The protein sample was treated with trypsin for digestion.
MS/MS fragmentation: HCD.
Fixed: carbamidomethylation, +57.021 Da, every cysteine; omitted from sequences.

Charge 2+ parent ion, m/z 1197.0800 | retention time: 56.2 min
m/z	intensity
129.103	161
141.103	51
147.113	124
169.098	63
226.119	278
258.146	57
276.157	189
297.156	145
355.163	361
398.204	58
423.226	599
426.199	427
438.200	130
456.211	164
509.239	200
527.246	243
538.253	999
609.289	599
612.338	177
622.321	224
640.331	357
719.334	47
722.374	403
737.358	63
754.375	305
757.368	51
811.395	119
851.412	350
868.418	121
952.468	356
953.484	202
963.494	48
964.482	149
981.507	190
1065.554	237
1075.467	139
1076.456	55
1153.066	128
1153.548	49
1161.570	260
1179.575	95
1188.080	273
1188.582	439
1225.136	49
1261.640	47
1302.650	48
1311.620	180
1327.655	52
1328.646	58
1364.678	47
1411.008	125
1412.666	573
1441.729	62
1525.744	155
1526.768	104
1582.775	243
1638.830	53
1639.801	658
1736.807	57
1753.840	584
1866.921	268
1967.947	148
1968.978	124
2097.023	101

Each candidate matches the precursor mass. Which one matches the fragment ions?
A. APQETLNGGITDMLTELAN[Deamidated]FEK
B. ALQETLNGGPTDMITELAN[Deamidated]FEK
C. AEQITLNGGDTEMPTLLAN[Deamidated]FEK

A; APQETLNGGITDMLTELAN[Deamidated]FEK. Matching b and y ions: 27 for A, 13 for B and 7 for C.

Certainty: confident, 99%
Matched peaks: 147.113 (y1); 276.157 (y2); 423.226 (y3); 538.253 (y4); 609.289 (y5); 722.374 (y6); 851.412 (y7); 952.468 (y8); 1065.554 (y9); 1311.620 (y11); 1412.666 (y12); 1525.744 (y13); 1582.775 (y14); 1639.801 (y15); 1753.840 (y16); 1866.921 (y17); 2097.023 (y19); 1161.570 (y21²⁺); 169.098 (b2); 297.156 (b3); 426.199 (b4); 527.246 (b5); 640.331 (b6); 754.375 (b7); 811.395 (b8); 868.418 (b9); 981.507 (b10); 129.103 (y1-H2O); 258.146 (y2-H2O); 1736.807 (y16-NH3); 1153.066 (y21-NH3²⁺); 509.239 (b5-H2O); 622.321 (b6-H2O); 737.358 (b7-NH3); 963.494 (b10-H2O); 964.482 (b10-NH3); 1179.575 (b12-H2O); 141.103 (a2); 398.204 (a4); 612.338 (a6); 1188.080 (precursor-H2O²⁺); 1188.582 (precursor-NH3²⁺); 226.119 (int. PQ); 355.163 (int. PQE); 456.211 (int. PQET)